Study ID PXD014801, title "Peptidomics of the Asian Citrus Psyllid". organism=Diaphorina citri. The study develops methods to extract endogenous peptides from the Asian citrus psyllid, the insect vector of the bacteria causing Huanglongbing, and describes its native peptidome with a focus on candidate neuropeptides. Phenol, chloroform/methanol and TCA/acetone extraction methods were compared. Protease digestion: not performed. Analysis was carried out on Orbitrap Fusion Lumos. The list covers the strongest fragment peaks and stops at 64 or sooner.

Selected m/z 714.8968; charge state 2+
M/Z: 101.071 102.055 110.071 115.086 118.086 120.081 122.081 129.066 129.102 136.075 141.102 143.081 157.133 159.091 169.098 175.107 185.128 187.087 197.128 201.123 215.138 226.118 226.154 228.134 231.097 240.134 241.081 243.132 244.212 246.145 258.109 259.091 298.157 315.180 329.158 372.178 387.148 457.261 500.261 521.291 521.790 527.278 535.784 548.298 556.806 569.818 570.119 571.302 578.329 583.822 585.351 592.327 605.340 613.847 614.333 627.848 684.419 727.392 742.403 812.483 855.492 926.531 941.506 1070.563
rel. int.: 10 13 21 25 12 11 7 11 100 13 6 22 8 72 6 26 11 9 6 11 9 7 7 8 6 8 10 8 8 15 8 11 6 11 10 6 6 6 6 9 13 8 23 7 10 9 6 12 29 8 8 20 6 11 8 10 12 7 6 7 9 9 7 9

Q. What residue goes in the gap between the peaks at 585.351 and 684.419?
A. The distance between the peaks is 99.068, which fits the residue mass of valine (V), 99.068.

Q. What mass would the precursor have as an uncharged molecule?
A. Evaluating 2 × (m/z − 1.00728) gives 1427.779 Da.

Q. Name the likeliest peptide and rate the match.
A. {"AAWKKVQEELAGV": "99%"}

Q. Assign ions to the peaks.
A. 101.071 Imm-Q, 102.055 Imm-E, 115.086 a2, 118.086 y1, 143.081 b2, 159.091 Imm-W, 175.107 y2, 228.134 y3-H2O, 246.145 y3, 329.158 b3, 372.178 int(EEL), 387.148 int(QEE), 535.784 b9 2+, 585.351 b5, 592.327 b10 2+, 627.848 b11 2+, 684.419 b6, 812.483 b7, 1070.563 b9